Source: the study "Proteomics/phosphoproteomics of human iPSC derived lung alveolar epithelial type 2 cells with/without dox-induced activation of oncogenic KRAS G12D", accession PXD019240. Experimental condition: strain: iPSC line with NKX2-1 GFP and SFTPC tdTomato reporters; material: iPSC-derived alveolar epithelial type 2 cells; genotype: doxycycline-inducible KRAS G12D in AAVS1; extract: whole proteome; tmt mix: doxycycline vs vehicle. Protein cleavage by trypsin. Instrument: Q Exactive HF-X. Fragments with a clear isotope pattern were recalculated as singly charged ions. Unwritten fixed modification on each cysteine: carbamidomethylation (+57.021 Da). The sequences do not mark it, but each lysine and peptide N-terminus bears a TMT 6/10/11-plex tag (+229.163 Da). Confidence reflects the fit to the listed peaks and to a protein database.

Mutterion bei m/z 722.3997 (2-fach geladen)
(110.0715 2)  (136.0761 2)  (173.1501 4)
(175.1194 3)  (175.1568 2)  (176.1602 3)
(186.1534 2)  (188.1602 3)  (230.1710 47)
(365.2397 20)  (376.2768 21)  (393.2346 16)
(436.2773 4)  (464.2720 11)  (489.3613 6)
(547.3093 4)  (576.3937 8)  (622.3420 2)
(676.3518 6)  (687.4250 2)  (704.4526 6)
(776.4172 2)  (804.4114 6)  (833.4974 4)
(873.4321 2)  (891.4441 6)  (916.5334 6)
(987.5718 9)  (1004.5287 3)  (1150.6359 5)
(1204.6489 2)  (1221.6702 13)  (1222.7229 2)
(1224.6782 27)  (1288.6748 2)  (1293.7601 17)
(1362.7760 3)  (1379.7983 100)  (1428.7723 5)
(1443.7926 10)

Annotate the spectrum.
  136.0761 immonium Y
  230.1710 intact tag
  365.2397 a1
  376.2768 y1
  393.2346 b1
  436.2773 a2
  464.2720 b2
  489.3613 y2
  547.3093 b3-CH4SO
  576.3937 y3
  676.3518 b4-CH4SO
  687.4250 y4-NH3
  704.4526 y4
  804.4114 b5-CH4SO
  833.4974 y5
  891.4441 b6-CH4SO
  916.5334 y6-CH4SO
  987.5718 y7-CH4SO
  1004.5287 b7-CH4SO
  1443.7926 precursor

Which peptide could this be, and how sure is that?
YAM[+15.9949]EQSIK [99%]